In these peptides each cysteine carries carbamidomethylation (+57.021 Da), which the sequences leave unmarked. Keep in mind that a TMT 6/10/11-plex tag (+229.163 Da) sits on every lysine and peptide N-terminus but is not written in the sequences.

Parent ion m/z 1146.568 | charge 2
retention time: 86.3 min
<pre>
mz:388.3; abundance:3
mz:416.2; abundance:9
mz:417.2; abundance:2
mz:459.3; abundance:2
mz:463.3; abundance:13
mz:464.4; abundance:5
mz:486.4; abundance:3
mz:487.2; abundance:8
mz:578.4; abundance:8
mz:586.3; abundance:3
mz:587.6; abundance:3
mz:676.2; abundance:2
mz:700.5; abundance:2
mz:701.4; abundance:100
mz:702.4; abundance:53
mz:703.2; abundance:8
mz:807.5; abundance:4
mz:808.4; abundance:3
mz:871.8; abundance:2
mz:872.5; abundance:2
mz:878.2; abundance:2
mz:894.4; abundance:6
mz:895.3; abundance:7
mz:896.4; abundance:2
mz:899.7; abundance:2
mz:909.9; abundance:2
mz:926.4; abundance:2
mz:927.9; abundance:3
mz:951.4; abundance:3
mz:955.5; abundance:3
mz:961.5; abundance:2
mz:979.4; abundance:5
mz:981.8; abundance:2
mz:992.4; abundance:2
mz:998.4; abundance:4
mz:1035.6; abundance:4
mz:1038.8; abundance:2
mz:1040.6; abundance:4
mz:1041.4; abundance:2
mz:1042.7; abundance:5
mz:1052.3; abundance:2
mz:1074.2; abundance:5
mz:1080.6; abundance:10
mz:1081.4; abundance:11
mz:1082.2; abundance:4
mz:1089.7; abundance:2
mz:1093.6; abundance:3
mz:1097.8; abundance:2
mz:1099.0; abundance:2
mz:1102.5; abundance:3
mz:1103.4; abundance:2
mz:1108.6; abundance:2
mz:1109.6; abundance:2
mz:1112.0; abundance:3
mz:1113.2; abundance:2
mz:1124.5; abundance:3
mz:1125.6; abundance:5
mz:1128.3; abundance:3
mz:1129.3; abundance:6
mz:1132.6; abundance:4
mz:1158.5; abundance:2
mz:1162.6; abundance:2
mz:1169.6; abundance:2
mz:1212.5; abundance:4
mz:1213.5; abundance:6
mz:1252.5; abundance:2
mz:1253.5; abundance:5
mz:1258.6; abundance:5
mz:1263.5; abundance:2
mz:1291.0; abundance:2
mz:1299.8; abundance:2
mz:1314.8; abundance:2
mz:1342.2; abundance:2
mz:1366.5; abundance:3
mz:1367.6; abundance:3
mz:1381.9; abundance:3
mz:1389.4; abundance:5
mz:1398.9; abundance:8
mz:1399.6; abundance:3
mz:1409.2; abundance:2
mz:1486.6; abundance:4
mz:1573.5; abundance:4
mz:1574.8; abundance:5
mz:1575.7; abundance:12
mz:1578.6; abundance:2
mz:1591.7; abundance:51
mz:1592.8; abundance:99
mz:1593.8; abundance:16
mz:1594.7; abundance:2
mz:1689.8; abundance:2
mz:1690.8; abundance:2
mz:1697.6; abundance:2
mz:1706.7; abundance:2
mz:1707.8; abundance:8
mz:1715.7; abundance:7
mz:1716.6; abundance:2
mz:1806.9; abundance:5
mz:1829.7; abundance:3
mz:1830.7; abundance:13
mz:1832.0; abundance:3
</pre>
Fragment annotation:
- 463.3: y2
- 578.4: y3
- 807.5: y5
- 894.4: y6
- 1080.6: y7
- 1252.5: y9
- 1366.5: y10
- 1591.7: y12
- 416.2: b1
- 487.2: b2
- 586.3: b3
- 701.4: b4
- 926.4: b6
- 1040.6: b7
- 1212.5: b9
- 1398.9: b10
- 1829.7: b14
- 1574.8: y12-NH3
- 1689.8: y13-NH3
- 1124.5: b8-NH3
- 388.3: a1
- 417.2: b1 13C
- 464.4: y2 13C
- 702.4: b4 13C
- 1041.4: b7 13C
- 1690.8: y13-NH3 13C
Rank 1: WAVDPQNTAWSNDDSK
How sure: 0.99
Also possible: nothing close
Mods: only the fixed ones | Formula: C95[13C]8H152N24[15N]2O33 | Explained intensity: 46% | Source protein: PIN2/TERF1-interacting telomerase inhibitor 1 (PINX1, Q96BK5) | Protein's organism: Homo sapiens | Observed mass: 2291.121 Da | Stretches of unproven order: P5-Q6, T8-A9, N12-D13, S15-K16

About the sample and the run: Taxonomy: Homo sapiens. Sample conditions: fraction: 5. Protease: trypsin. Instrument: Orbitrap Fusion Lumos; fragmentation: CID. Fragment m/z values are accurate only to about 0.5.